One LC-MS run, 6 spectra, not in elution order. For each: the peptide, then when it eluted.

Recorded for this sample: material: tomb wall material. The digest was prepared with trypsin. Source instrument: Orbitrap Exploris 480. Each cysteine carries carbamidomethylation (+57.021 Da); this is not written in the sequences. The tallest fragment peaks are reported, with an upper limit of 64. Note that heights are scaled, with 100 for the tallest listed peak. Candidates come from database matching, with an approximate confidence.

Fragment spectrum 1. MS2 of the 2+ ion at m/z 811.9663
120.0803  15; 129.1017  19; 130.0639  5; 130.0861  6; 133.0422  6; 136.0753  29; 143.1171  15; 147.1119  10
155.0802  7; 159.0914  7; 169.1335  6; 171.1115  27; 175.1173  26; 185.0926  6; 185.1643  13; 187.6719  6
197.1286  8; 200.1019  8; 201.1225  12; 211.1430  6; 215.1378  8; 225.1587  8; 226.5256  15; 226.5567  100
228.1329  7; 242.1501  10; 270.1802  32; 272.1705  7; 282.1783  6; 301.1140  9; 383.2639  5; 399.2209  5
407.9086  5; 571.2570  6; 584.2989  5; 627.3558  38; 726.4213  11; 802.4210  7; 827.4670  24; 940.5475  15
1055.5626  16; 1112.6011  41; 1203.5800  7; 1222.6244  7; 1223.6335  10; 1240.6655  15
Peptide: AVVLQGDLTVPANVAR (99%)
Assignments:
120.0803  15 [n/a]; 129.1017  19 [n/a]; 130.0639  5 [n/a]; 130.0861  6 [n/a]; 133.0422  6 [n/a]; 136.0753  29 [n/a]; 143.1171  15 [a2]; 147.1119  10 [n/a]
155.0802  7 [n/a]; 159.0914  7 [n/a]; 169.1335  6 [n/a]; 171.1115  27 [b2]; 175.1173  26 [y1]; 185.0926  6 [n/a]; 185.1643  13 [n/a]; 187.6719  6 [n/a]
197.1286  8 [n/a]; 200.1019  8 [n/a]; 201.1225  12 [n/a]; 211.1430  6 [n/a]; 215.1378  8 [n/a]; 225.1587  8 [n/a]; 226.5256  15 [n/a]; 226.5567  100 [n/a]
228.1329  7 [n/a]; 242.1501  10 [n/a]; 270.1802  32 [b3]; 272.1705  7 [n/a]; 282.1783  6 [n/a]; 301.1140  9 [int. QGD]; 383.2639  5 [b4]; 399.2209  5 [n/a]
407.9086  5 [n/a]; 571.2570  6 [n/a]; 584.2989  5 [n/a]; 627.3558  38 [y6]; 726.4213  11 [y7]; 802.4210  7 [n/a]; 827.4670  24 [y8]; 940.5475  15 [y9]
1055.5626  16 [y10]; 1112.6011  41 [y11]; 1203.5800  7 [n/a]; 1222.6244  7 [n/a]; 1223.6335  10 [y12-17]; 1240.6655  15 [y12]
tR = 65.5 min

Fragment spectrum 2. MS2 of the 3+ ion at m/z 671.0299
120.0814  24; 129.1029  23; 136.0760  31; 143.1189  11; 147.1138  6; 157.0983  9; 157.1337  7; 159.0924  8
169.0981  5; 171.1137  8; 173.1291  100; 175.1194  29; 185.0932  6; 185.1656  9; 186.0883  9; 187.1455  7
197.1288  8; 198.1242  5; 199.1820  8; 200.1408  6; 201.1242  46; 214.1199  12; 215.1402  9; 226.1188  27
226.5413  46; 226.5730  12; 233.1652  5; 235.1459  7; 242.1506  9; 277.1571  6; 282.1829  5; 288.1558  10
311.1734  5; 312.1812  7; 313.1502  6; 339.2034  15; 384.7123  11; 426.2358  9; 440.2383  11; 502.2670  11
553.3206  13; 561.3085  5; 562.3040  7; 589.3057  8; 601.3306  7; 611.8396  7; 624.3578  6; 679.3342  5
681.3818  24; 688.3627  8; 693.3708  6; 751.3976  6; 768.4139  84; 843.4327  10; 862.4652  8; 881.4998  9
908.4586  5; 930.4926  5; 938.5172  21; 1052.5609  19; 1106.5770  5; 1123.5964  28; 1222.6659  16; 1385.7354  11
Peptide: TVSPQLYVANGISGAIQHR (99%)
Assignments:
120.0814  24 [n/a]; 129.1029  23 [n/a]; 136.0760  31 [imm(Y)]; 143.1189  11 [int. VA-28]; 147.1138  6 [n/a]; 157.0983  9 [int. SP-28]; 157.1337  7 [n/a]; 159.0924  8 [n/a]
169.0981  5 [n/a]; 171.1137  8 [int. VA]; 173.1291  100 [a2]; 175.1194  29 [y1]; 185.0932  6 [int. SP]; 185.1656  9 [n/a]; 186.0883  9 [int. AN]; 187.1455  7 [n/a]
197.1288  8 [n/a]; 198.1242  5 [int. PQ-28]; 199.1820  8 [n/a]; 200.1408  6 [n/a]; 201.1242  46 [b2]; 214.1199  12 [n/a]; 215.1402  9 [n/a]; 226.1188  27 [int. PQ]
226.5413  46 [n/a]; 226.5730  12 [n/a]; 233.1652  5 [n/a]; 235.1459  7 [n/a]; 242.1506  9 [int. QL]; 277.1571  6 [int. LY]; 282.1829  5 [n/a]; 288.1558  10 [b3]
311.1734  5 [n/a]; 312.1812  7 [y2]; 313.1502  6 [int. SPQ]; 339.2034  15 [int. PQL]; 384.7123  11 [y7^2]; 426.2358  9 [int. SPQL]; 440.2383  11 [y3]; 502.2670  11 [int. PQLY]
553.3206  13 [y4]; 561.3085  5 [n/a]; 562.3040  7 [y11^2]; 589.3057  8 [n/a]; 601.3306  7 [n/a]; 611.8396  7 [y12^2]; 624.3578  6 [y5]; 679.3342  5 [n/a]
681.3818  24 [y6]; 688.3627  8 [n/a]; 693.3708  6 [y13^2]; 751.3976  6 [y7-17]; 768.4139  84 [y7]; 843.4327  10 [n/a]; 862.4652  8 [y16^2]; 881.4998  9 [y8]
908.4586  5 [n/a]; 930.4926  5 [n/a]; 938.5172  21 [y9]; 1052.5609  19 [y10]; 1106.5770  5 [y11-17]; 1123.5964  28 [y11]; 1222.6659  16 [y12]; 1385.7354  11 [y13]
tR = 66.0 min

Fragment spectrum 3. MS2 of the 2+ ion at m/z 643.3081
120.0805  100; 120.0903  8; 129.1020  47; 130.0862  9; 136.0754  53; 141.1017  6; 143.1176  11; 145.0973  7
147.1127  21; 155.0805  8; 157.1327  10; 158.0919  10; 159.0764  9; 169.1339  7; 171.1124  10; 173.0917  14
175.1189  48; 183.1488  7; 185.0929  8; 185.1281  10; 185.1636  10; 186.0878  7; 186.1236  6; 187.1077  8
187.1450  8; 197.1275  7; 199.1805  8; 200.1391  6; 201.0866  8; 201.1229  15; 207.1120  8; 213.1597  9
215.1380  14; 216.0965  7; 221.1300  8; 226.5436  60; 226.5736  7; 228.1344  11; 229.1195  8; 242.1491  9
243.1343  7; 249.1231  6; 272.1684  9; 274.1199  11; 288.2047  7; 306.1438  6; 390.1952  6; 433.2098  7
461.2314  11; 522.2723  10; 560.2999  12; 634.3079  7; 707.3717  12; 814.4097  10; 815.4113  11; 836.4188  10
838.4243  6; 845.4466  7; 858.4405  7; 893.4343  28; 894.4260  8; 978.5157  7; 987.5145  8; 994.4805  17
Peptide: GSFTGEFVANEK (99%)
Assignments:
120.0805  100 [imm(F)]; 120.0903  8 [n/a]; 129.1020  47 [y1-18]; 130.0862  9 [y1-17]; 136.0754  53 [n/a]; 141.1017  6 [n/a]; 143.1176  11 [n/a]; 145.0973  7 [n/a]
147.1127  21 [y1]; 155.0805  8 [n/a]; 157.1327  10 [n/a]; 158.0919  10 [n/a]; 159.0764  9 [n/a]; 169.1339  7 [n/a]; 171.1124  10 [n/a]; 173.0917  14 [n/a]
175.1189  48 [n/a]; 183.1488  7 [n/a]; 185.0929  8 [n/a]; 185.1281  10 [n/a]; 185.1636  10 [n/a]; 186.0878  7 [n/a]; 186.1236  6 [n/a]; 187.1077  8 [n/a]
187.1450  8 [n/a]; 197.1275  7 [n/a]; 199.1805  8 [n/a]; 200.1391  6 [n/a]; 201.0866  8 [n/a]; 201.1229  15 [n/a]; 207.1120  8 [n/a]; 213.1597  9 [n/a]
215.1380  14 [n/a]; 216.0965  7 [n/a]; 221.1300  8 [n/a]; 226.5436  60 [n/a]; 226.5736  7 [n/a]; 228.1344  11 [n/a]; 229.1195  8 [n/a]; 242.1491  9 [n/a]
243.1343  7 [n/a]; 249.1231  6 [n/a]; 272.1684  9 [n/a]; 274.1199  11 [b3-18]; 288.2047  7 [n/a]; 306.1438  6 [int. FTG]; 390.1952  6 [y3]; 433.2098  7 [int. GEFV]
461.2314  11 [y4]; 522.2723  10 [n/a]; 560.2999  12 [y5]; 634.3079  7 [precursor-18^2]; 707.3717  12 [y6]; 814.4097  10 [n/a]; 815.4113  11 [n/a]; 836.4188  10 [y7]
838.4243  6 [n/a]; 845.4466  7 [n/a]; 858.4405  7 [n/a]; 893.4343  28 [y8]; 894.4260  8 [n/a]; 978.5157  7 [n/a]; 987.5145  8 [n/a]; 994.4805  17 [y9]
tR = 44.4 min

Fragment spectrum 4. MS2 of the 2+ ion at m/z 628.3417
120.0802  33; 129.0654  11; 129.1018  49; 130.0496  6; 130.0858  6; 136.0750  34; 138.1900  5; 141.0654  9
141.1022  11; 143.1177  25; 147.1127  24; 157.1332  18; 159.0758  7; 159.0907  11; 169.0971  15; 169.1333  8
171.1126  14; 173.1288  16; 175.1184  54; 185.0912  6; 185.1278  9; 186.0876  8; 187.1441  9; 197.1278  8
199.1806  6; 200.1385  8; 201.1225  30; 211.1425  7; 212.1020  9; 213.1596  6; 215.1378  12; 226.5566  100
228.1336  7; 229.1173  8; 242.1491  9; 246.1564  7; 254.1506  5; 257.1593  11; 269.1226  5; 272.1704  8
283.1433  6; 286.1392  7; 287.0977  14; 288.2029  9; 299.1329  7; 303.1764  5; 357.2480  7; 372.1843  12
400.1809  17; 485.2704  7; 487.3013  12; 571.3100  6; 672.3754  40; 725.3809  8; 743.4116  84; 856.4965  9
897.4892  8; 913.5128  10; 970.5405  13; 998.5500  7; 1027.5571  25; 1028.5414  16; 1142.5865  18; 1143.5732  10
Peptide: IDGGGIAGQAGALR (99%)
Assignments:
120.0802  33 [n/a]; 129.0654  11 [n/a]; 129.1018  49 [n/a]; 130.0496  6 [n/a]; 130.0858  6 [n/a]; 136.0750  34 [n/a]; 138.1900  5 [n/a]; 141.0654  9 [n/a]
141.1022  11 [n/a]; 143.1177  25 [n/a]; 147.1127  24 [n/a]; 157.1332  18 [n/a]; 159.0758  7 [n/a]; 159.0907  11 [n/a]; 169.0971  15 [n/a]; 169.1333  8 [n/a]
171.1126  14 [n/a]; 173.1288  16 [n/a]; 175.1184  54 [y1]; 185.0912  6 [n/a]; 185.1278  9 [n/a]; 186.0876  8 [n/a]; 187.1441  9 [n/a]; 197.1278  8 [n/a]
199.1806  6 [n/a]; 200.1385  8 [n/a]; 201.1225  30 [a2]; 211.1425  7 [n/a]; 212.1020  9 [n/a]; 213.1596  6 [n/a]; 215.1378  12 [n/a]; 226.5566  100 [n/a]
228.1336  7 [int. GGI]; 229.1173  8 [b2]; 242.1491  9 [int. GIA]; 246.1564  7 [n/a]; 254.1506  5 [n/a]; 257.1593  11 [n/a]; 269.1226  5 [n/a]; 272.1704  8 [n/a]
283.1433  6 [n/a]; 286.1392  7 [b3]; 287.0977  14 [int. DGGG]; 288.2029  9 [y2]; 299.1329  7 [n/a]; 303.1764  5 [n/a]; 357.2480  7 [n/a]; 372.1843  12 [a5]
400.1809  17 [b5]; 485.2704  7 [n/a]; 487.3013  12 [y5]; 571.3100  6 [n/a]; 672.3754  40 [y7]; 725.3809  8 [n/a]; 743.4116  84 [y8]; 856.4965  9 [y9]
897.4892  8 [n/a]; 913.5128  10 [y10]; 970.5405  13 [y11]; 998.5500  7 [n/a]; 1027.5571  25 [y12]; 1028.5414  16 [n/a]; 1142.5865  18 [y13]; 1143.5732  10 [n/a]
tR = 40.5 min

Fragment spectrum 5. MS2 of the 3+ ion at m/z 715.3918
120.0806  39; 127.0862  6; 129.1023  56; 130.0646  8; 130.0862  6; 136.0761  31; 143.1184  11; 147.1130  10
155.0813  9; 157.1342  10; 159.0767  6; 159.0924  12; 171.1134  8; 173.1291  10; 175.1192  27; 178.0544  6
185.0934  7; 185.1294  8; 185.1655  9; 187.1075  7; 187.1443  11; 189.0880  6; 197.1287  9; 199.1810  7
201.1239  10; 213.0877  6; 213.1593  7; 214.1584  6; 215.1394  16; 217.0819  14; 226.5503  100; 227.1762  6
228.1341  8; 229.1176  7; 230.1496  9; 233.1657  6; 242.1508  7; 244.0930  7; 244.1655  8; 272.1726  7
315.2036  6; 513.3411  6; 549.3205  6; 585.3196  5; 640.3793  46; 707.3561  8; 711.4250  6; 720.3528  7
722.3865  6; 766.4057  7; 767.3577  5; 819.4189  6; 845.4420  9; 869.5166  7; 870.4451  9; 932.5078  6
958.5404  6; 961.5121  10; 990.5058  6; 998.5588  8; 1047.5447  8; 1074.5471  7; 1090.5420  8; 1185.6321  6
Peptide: TDFDKLVIDVETKPSIAPR (99%)
Assignments:
120.0806  39 [imm(F)]; 127.0862  6 [n/a]; 129.1023  56 [n/a]; 130.0646  8 [n/a]; 130.0862  6 [n/a]; 136.0761  31 [n/a]; 143.1184  11 [n/a]; 147.1130  10 [n/a]
155.0813  9 [n/a]; 157.1342  10 [n/a]; 159.0767  6 [n/a]; 159.0924  12 [n/a]; 171.1134  8 [n/a]; 173.1291  10 [n/a]; 175.1192  27 [y1]; 178.0544  6 [n/a]
185.0934  7 [n/a]; 185.1294  8 [n/a]; 185.1655  9 [n/a]; 187.1075  7 [n/a]; 187.1443  11 [n/a]; 189.0880  6 [a2]; 197.1287  9 [n/a]; 199.1810  7 [n/a]
201.1239  10 [n/a]; 213.0877  6 [n/a]; 213.1593  7 [n/a]; 214.1584  6 [n/a]; 215.1394  16 [n/a]; 217.0819  14 [b2]; 226.5503  100 [n/a]; 227.1762  6 [n/a]
228.1341  8 [n/a]; 229.1176  7 [n/a]; 230.1496  9 [n/a]; 233.1657  6 [n/a]; 242.1508  7 [n/a]; 244.0930  7 [n/a]; 244.1655  8 [n/a]; 272.1726  7 [y2]
315.2036  6 [n/a]; 513.3411  6 [n/a]; 549.3205  6 [y10^2]; 585.3196  5 [n/a]; 640.3793  46 [y6]; 707.3561  8 [n/a]; 711.4250  6 [n/a]; 720.3528  7 [b6]
722.3865  6 [n/a]; 766.4057  7 [n/a]; 767.3577  5 [n/a]; 819.4189  6 [b7]; 845.4420  9 [n/a]; 869.5166  7 [y8]; 870.4451  9 [n/a]; 932.5078  6 [b8]
958.5404  6 [n/a]; 961.5121  10 [n/a]; 990.5058  6 [n/a]; 998.5588  8 [y9]; 1047.5447  8 [b9]; 1074.5471  7 [n/a]; 1090.5420  8 [n/a]; 1185.6321  6 [n/a]
tR = 69.3 min

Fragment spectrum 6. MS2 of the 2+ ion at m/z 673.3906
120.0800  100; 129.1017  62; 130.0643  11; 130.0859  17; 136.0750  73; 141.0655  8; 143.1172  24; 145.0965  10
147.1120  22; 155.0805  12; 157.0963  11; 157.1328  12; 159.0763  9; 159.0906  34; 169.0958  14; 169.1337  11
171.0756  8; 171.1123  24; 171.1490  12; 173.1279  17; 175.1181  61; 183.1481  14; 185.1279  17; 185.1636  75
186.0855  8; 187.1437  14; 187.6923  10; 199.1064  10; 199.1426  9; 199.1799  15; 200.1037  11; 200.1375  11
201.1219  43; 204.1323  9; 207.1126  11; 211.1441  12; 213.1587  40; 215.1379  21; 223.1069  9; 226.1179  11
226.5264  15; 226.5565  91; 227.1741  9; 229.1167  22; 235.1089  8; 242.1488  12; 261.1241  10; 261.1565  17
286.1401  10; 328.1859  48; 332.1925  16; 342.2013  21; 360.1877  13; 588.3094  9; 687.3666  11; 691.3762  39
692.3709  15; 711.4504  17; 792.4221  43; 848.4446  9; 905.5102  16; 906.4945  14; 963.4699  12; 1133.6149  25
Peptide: VIDLLTPYVAGGK (99%)
Assignments:
120.0800  100 [n/a]; 129.1017  62 [y1-18]; 130.0643  11 [n/a]; 130.0859  17 [y1-17]; 136.0750  73 [imm(Y)]; 141.0655  8 [n/a]; 143.1172  24 [n/a]; 145.0965  10 [n/a]
147.1120  22 [y1]; 155.0805  12 [n/a]; 157.0963  11 [n/a]; 157.1328  12 [n/a]; 159.0763  9 [n/a]; 159.0906  34 [n/a]; 169.0958  14 [n/a]; 169.1337  11 [n/a]
171.0756  8 [n/a]; 171.1123  24 [n/a]; 171.1490  12 [n/a]; 173.1279  17 [n/a]; 175.1181  61 [n/a]; 183.1481  14 [n/a]; 185.1279  17 [n/a]; 185.1636  75 [a2]
186.0855  8 [int. AGG]; 187.1437  14 [n/a]; 187.6923  10 [n/a]; 199.1064  10 [n/a]; 199.1426  9 [n/a]; 199.1799  15 [n/a]; 200.1037  11 [n/a]; 200.1375  11 [n/a]
201.1219  43 [n/a]; 204.1323  9 [y2]; 207.1126  11 [n/a]; 211.1441  12 [n/a]; 213.1587  40 [b2]; 215.1379  21 [n/a]; 223.1069  9 [n/a]; 226.1179  11 [n/a]
226.5264  15 [n/a]; 226.5565  91 [n/a]; 227.1741  9 [n/a]; 229.1167  22 [n/a]; 235.1089  8 [n/a]; 242.1488  12 [n/a]; 261.1241  10 [n/a]; 261.1565  17 [y3]
286.1401  10 [n/a]; 328.1859  48 [b3]; 332.1925  16 [y4]; 342.2013  21 [int. IDL]; 360.1877  13 [int. PYV]; 588.3094  9 [n/a]; 687.3666  11 [n/a]; 691.3762  39 [y7]
692.3709  15 [n/a]; 711.4504  17 [n/a]; 792.4221  43 [y8]; 848.4446  9 [n/a]; 905.5102  16 [y9]; 906.4945  14 [n/a]; 963.4699  12 [n/a]; 1133.6149  25 [y11]
tR = 78.2 min